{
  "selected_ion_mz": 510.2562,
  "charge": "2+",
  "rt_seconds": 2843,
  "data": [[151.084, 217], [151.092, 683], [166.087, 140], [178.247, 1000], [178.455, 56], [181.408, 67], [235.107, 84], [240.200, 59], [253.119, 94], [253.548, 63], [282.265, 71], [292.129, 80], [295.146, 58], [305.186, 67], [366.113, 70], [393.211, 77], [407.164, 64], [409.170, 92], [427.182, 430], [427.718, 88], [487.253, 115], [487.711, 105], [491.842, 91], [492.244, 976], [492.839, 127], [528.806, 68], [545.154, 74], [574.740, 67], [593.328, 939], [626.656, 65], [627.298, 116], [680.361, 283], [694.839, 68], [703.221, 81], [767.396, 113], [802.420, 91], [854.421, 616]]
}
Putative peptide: KTYSLSSSF
Conf.: 0.99
PTMs: none
Formula: C46H70N10O16
Cleavages seen: 5 of 8
From protein: Cyclin-T1 (CCNT1, O60563)
Observed mass: 1018.498 Da
Order taken from the database: K1-Y3, S4-L5
Assignments:
mz,ion
166.087,y1 +F
253.119,y2 +S
427.182,y4 +SS
627.298,y6 +SL
393.211,b3 +KTY
593.328,b5 +SL
680.361,b6 +S
767.396,b7 +S
854.421,b8 +S
427.718,b8^2
235.107,y2-H2O
409.170,y4-H2O

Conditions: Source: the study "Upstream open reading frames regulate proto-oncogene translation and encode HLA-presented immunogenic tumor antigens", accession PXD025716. The material is from Homo sapiens. Sample details: material: CD34-enriched hematopoietic progenitor cells from mobilized blood; clinical group: benign (no hematological malignancy); extract: HLA class I peptides (W6/32 immunoaffinity); method: nano-LC-MS/MS, Orbitrap Fusion Lumos, CID, positive. Protease: none. Peptide fragmentation: CID.